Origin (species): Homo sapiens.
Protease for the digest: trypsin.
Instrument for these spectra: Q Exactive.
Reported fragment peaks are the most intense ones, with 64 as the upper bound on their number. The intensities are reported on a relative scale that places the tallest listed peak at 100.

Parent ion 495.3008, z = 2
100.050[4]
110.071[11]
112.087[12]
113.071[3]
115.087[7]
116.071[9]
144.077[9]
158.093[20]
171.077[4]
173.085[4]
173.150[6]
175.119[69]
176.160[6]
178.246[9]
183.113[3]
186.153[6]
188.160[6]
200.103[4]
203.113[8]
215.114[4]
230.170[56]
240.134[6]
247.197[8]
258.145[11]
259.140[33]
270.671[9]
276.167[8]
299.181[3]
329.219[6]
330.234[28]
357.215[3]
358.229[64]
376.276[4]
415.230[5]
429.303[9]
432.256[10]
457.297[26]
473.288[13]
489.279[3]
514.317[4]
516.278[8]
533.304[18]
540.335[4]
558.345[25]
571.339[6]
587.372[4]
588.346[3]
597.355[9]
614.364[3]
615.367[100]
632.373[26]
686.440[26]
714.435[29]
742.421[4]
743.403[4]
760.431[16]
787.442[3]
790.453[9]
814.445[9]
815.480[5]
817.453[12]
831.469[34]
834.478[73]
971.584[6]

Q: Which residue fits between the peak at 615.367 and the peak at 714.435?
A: The two peaks differ by 99.068; this matches valine (V), residue mass 99.068.

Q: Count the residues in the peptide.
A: Peptide length = 7 residues.

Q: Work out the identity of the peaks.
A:
175.119  y1 +R
276.167  y2 +T
432.256  y4 +GV
533.304  y5 +T
632.373  y6 +V
358.229  b1 +[TMT6plex]-Q
457.297  b2 +V
558.345  b3 +T
615.367  b4 +G
714.435  b5 +V
815.480  b6 +T
158.093  y1-NH3
259.140  y2-NH3
415.230  y4-NH3
516.278  y5-NH3
614.364  y6-H2O
540.335  b3-H2O
597.355  b4-H2O
330.234  a1
429.303  a2
587.372  a4
686.440  a5
240.134  internal VTG-H2O
258.145  internal VTG
357.215  internal VTGV
112.087  immonium R-NH3
230.170  intact tag

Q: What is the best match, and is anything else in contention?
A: [TMT6plex]-QVTGVTR
Confidence: near certain, 99%
Other candidates: nothing close

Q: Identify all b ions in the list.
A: b1, b2, b3, b4, b5 and b6.

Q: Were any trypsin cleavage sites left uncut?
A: Zero.